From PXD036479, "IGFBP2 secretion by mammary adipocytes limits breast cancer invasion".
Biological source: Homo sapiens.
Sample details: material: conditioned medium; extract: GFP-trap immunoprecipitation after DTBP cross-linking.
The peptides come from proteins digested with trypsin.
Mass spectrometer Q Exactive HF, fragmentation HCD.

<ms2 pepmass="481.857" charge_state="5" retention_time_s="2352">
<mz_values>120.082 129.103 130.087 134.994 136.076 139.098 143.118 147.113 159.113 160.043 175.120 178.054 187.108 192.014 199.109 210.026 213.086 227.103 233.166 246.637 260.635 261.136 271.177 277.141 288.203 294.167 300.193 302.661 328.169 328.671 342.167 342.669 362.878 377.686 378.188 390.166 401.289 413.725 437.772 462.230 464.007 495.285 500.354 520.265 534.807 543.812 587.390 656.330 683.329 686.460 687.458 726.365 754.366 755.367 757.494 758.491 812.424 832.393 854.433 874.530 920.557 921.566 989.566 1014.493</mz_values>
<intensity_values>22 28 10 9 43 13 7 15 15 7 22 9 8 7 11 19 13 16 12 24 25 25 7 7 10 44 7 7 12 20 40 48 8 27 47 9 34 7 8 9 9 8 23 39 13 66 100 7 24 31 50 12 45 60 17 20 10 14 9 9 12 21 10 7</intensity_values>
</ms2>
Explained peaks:
- y1 +K, 147.113
- y7, 874.530
- y7++, 437.772
- y8 +D, 989.566
- y8++, 495.285
- y9++ +P, 543.812
- y9+++, 362.878
- b7, 832.393
- y1-H2O, 129.103
- y1-NH3, 130.087
- y9-H2O++, 534.807
- a2, 233.166
- imm. F, 120.082
Likeliest peptide: LFTFHADIC(+57.02)TLPDTEKQIKK
Conf.: 90%
Runners-up: none
Modifications: carbamidomethylation on C9 | Elemental formula: C109H173N27O32S | Calculated mass: 2404.2461 Da | Matched intensity: 17% | Bond coverage: 5 of 19 | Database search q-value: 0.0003 | Species: Bos taurus | Order not shown by the fragments: L1-D7, I8-L11, T14-K19